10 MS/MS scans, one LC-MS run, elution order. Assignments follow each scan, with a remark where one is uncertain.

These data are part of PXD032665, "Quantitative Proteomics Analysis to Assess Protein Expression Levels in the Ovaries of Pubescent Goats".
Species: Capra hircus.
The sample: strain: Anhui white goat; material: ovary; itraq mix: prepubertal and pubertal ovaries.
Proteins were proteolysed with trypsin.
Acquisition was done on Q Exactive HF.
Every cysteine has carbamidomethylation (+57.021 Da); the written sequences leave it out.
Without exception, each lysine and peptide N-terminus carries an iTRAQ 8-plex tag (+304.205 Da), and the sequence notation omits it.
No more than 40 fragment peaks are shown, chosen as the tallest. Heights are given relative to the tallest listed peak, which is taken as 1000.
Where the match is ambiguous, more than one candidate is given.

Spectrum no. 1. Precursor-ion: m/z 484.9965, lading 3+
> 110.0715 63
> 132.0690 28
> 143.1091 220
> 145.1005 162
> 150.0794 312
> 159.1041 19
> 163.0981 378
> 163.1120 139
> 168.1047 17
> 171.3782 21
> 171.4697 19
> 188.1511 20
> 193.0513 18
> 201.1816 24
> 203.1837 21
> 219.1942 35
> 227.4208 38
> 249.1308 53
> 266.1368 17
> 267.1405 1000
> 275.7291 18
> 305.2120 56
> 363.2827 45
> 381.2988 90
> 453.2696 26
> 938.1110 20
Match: unassigned

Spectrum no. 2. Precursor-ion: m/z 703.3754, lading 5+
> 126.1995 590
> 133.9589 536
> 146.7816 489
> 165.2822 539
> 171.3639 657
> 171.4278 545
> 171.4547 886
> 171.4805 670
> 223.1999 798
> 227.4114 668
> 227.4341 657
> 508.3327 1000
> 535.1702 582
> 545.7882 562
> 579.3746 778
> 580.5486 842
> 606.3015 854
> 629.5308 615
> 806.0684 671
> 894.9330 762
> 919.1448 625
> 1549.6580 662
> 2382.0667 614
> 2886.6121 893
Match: unidentified

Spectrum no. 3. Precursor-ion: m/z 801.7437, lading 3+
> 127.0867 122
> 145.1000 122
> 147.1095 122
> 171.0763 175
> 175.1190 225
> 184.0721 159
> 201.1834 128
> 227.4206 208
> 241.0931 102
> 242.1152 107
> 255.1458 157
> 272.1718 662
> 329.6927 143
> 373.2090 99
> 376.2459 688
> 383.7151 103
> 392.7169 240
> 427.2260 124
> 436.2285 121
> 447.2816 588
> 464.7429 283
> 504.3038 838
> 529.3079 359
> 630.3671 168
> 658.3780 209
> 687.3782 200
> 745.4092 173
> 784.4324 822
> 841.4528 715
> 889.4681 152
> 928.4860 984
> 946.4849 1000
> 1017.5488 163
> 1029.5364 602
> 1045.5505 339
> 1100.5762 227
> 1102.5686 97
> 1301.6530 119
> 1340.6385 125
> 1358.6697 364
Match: no peptide assigned

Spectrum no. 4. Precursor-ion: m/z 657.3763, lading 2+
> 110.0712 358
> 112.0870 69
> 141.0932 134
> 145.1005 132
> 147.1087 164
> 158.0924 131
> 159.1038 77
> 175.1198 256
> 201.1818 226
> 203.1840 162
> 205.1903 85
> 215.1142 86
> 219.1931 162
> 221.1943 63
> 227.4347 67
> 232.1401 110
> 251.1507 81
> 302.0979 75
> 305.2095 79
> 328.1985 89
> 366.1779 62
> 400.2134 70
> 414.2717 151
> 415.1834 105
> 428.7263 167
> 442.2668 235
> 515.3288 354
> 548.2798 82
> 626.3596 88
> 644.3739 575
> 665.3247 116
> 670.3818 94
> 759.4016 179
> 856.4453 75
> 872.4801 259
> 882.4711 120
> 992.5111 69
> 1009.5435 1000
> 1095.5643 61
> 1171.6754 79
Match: HLDEGLLGR [high, 98%]
PTMs: only the fixed ones
Explained intensity: 55%
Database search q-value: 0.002
Matched peaks: 175.12 (y1), 232.14 (y2), 515.33 (y5), 644.37 (y6), 759.40 (y7), 872.48 (y8), 442.27 (b1), 670.38 (b3), 400.21 (b4²⁺), 856.45 (b5), 428.73 (b5²⁺), 158.09 (y1-NH3), 215.11 (y2-NH3), 328.20 (y3-NH3), 626.36 (y6-H2O), 414.27 (a1), 302.10 (int. DEG), 415.18 (int. LDEG), 110.07 (imm. H), 112.09 (imm. R-NH3), 305.21 (cleaved tag)

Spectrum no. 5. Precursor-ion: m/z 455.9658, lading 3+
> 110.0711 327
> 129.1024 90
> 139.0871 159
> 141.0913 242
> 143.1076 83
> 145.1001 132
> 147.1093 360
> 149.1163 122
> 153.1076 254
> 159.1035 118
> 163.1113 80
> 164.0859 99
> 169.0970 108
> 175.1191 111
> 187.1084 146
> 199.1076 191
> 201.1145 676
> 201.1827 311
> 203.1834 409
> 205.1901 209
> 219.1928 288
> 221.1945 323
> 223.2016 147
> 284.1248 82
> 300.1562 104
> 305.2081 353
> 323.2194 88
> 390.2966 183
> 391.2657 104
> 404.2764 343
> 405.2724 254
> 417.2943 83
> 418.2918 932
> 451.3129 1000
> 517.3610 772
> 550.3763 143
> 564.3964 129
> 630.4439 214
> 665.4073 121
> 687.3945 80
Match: IVLADVK [medium, 65%]; alternatively IVIADVK [very low, 25%]
The sequence fits with Ile and with Leu.
Matched peaks, taking the likeliest candidate: 451.31 (y1), 550.38 (y2), 665.41 (y3), 418.29 (b1), 517.36 (b2), 630.44 (b3), 390.30 (a1), 305.21 (cleaved tag)

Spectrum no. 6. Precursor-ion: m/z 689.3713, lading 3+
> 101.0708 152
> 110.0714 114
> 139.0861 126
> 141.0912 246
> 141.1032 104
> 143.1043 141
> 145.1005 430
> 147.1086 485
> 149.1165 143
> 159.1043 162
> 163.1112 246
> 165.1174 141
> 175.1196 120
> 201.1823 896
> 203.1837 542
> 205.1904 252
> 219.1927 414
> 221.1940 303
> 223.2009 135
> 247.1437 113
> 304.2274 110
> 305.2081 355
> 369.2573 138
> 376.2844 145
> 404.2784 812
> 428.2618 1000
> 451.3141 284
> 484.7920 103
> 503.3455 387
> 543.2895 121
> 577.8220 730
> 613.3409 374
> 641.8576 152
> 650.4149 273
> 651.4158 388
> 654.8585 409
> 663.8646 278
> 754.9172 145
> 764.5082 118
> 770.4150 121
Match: unknown

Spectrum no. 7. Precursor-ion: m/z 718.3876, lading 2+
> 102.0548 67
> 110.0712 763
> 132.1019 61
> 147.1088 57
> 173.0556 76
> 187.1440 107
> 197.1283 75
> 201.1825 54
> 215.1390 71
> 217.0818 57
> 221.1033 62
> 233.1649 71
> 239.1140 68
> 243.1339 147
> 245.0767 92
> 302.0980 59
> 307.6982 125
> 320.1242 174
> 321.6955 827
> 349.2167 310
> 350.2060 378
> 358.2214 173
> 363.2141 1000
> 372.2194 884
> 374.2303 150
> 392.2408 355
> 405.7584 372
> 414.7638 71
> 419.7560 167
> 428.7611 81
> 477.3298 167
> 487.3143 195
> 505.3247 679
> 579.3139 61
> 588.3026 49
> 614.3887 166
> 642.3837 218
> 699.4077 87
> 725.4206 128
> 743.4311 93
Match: no peptide assigned

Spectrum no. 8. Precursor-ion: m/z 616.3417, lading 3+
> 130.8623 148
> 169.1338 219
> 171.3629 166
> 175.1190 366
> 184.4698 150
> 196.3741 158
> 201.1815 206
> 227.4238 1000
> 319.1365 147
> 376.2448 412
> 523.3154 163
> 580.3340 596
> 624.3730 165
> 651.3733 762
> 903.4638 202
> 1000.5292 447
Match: AFGAPVPSVQWLDR [fairly high, 95%]
PTMs: only the fixed ones
Explained intensity: 56%
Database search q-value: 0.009
Matched peaks: 175.12 (y1), 903.46 (y7), 1000.53 (y8), 376.24 (b1), 523.32 (b2), 580.33 (b3), 651.37 (b4)

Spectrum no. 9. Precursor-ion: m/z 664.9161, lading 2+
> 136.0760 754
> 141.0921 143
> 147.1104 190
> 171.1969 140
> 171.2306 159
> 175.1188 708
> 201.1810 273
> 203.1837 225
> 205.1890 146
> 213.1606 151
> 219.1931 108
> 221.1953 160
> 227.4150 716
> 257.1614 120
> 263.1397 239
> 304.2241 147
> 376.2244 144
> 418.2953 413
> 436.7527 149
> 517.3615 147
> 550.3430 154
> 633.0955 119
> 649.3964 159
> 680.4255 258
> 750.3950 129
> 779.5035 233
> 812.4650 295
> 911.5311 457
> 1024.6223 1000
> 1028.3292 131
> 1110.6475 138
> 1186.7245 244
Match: LVYVYLVR [medium, 80%]
Matched peaks: 175.12 (y1), 550.34 (y4), 649.40 (y5), 812.47 (y6), 911.53 (y7), 418.30 (b1), 517.36 (b2), 680.43 (b3), 779.50 (b4), 257.16 (y2-NH3), 213.16 (int. LV), 263.14 (int. VY), 376.22 (int. VYL), 136.08 (imm. Y)

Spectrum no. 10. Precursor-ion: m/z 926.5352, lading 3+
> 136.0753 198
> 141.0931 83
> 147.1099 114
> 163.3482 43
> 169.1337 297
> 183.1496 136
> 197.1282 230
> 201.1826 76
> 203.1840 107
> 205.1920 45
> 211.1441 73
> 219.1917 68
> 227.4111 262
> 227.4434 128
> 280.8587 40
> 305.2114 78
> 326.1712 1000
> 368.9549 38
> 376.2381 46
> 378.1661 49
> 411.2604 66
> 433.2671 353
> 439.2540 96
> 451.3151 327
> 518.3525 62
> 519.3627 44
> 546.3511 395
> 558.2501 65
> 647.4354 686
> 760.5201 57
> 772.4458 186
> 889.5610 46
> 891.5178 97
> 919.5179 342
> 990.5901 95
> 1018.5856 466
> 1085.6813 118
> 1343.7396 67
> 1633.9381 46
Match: QLPEFVPLDYSVPVEIPVK [high, 99%]
PTMs: only the fixed ones
Explained intensity: 80%
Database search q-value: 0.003
Matched peaks: 451.32 (y1), 647.44 (y3), 760.52 (y4), 889.56 (y5), 1085.68 (y7), 433.27 (b1), 546.35 (b2), 772.45 (b4), 919.52 (b5), 1018.59 (b6), 1343.74 (b9), 518.35 (a2), 891.52 (a5), 990.59 (a6), 169.13 (int. VP-CO), 183.15 (int. LP-CO), 197.13 (int. VP), 211.14 (int. LP), 326.17 (int. PLD), 439.25 (int. PVEI), 136.08 (imm. Y), 305.21 (cleaved tag)